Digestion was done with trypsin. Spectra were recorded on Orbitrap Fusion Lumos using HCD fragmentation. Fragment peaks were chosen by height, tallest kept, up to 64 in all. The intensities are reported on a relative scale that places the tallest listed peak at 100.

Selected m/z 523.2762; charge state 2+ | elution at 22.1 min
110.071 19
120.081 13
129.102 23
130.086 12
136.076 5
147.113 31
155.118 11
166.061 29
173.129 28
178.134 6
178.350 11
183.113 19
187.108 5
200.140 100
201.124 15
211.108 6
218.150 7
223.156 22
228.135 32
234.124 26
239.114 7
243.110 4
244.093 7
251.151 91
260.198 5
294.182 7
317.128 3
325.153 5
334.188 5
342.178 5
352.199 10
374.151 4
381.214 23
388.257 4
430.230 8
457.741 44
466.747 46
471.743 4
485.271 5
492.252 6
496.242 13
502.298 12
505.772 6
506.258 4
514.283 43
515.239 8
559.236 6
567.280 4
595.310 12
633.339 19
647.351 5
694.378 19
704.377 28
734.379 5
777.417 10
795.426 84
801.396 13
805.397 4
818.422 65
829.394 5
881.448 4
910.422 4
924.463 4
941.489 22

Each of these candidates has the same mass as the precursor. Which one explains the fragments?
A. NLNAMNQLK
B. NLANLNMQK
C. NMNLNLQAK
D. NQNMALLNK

Candidate A: NLNAMNQLK. Matching b and y ions: 9 for A, 4 for B, 2 for C and 3 for D.

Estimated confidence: almost certain, 99%
Fragment assignments:
129.10: y1-H2O
130.09: y1-NH3
147.11: y1
200.14: a2
211.11: b2-NH3
228.14: b2
260.20: y2
317.13: int. NAM
325.15: b3-NH3
342.18: b3
374.15: int. MNQ
388.26: y3
457.74: y8-NH3++
485.27: y4-NH3
502.30: y4
633.34: y5
704.38: y6
801.40: y7-NH3
818.42: y7